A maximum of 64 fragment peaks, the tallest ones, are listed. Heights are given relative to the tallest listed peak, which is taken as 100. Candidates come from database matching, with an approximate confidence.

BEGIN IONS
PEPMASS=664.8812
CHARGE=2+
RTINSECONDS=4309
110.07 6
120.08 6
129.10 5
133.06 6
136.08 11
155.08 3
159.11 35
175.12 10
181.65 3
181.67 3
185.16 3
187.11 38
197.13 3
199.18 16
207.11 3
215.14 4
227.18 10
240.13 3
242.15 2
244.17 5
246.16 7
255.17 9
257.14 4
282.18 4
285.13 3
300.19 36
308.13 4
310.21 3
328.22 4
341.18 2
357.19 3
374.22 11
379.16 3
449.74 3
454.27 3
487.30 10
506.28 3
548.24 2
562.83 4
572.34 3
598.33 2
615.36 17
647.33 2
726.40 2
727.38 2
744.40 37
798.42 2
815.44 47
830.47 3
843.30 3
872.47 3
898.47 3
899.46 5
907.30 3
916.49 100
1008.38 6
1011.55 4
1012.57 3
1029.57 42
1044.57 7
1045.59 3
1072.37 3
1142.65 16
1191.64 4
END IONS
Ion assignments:
ion	m/z
y1	175.12
y2	246.16
y3	374.22
y4	487.30
y5	615.36
y6	744.40
y7	815.44
y8	916.49
y9	1029.57
y10	1142.65
b2	187.11
b3	300.19
y3-NH3	357.19
y5-NH3	598.33
y6-H2O	726.40
y6-NH3	727.38
y7-NH3	798.42
y8-H2O	898.47
y8-NH3	899.46
y8-H2O++	449.74
y9-H2O	1011.55
y9-H2O++	506.28
y10-H2O++	562.83
b3-H2O	282.18
a2	159.11
internal LT-H2O	197.13
internal LL-CO	199.18
internal LT	215.14
internal LL	227.18
internal QI	242.15
internal LLT-H2O	310.21
internal LLT	328.22
Hits:
1. SVLLTAEQIQAR [0.99]
Calculated monoisotopic mass: 1327.7460 Da
Precursor mass error: +1.4 ppm
Bond coverage: 10 of 11
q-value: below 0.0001
Observed mass: 1327.748 Da

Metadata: Organism: Mycobacterium tuberculosis H37Rv. Peptides were generated by digestion with trypsin. Spectrometer: Orbitrap Eclipse.